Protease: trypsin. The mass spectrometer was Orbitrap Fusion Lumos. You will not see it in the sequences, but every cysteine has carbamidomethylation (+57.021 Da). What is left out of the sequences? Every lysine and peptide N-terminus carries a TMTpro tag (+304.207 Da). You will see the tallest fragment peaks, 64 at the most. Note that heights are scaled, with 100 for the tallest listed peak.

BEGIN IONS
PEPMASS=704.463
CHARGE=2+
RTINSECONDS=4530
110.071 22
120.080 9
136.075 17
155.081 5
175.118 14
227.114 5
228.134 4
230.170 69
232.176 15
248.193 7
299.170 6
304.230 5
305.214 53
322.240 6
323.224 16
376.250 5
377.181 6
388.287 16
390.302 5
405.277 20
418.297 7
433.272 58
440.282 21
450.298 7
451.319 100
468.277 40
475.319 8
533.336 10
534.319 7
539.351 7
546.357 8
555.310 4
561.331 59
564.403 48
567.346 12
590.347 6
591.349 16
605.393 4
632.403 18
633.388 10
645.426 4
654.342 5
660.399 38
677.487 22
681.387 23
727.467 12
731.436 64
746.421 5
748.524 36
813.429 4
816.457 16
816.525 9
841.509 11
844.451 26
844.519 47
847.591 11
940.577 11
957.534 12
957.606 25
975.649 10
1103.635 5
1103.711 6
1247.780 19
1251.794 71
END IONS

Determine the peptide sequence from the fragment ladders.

From precursor m/z 704.463 and charge 2+, the neutral mass comes to 1406.911 Da.

y ladder, read from the C-terminal end, beginning with water plus a proton (19.018):
y1 451.319: +432.301 = K(+304.21)
y2 564.403: +113.084 = L/I
y3 677.487: +113.084 = L/I
y4 748.524: +71.037 = A
y5 847.591: +99.067 = V
y6 975.649: +128.058 = Q
Subtracting the last y ion from MH+: 432.27 = Q with the terminal +304.21

Series: b; read from: N-terminus; start: a proton (1.007):
b1 433.272: +432.265 = Q with the terminal +304.21
b2 561.331: +128.059 = Q
b3 660.399: +99.068 = V
b4 731.436: +71.037 = A
b5 844.519: +113.083 = L/I
b6 957.606: +113.087 = L/I
Last b ion to MH+ minus water: 432.30 = K(+304.21)

Peptide: QQVALLK | calculated mass: 1406.911 Da. The mass differences alone cannot distinguish L from I.

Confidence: 99%
Ion assignments:
451.319 y1
564.403 y2
677.487 y3
748.524 y4
847.591 y5
975.649 y6
433.272 b1
561.331 b2
660.399 b3
731.436 b4
844.519 b5
957.606 b6
940.577 b6-NH3
405.277 a1
533.336 a2
632.403 a3
816.525 a5
228.134 internal-QV
299.170 internal-QVA
305.214 tag ion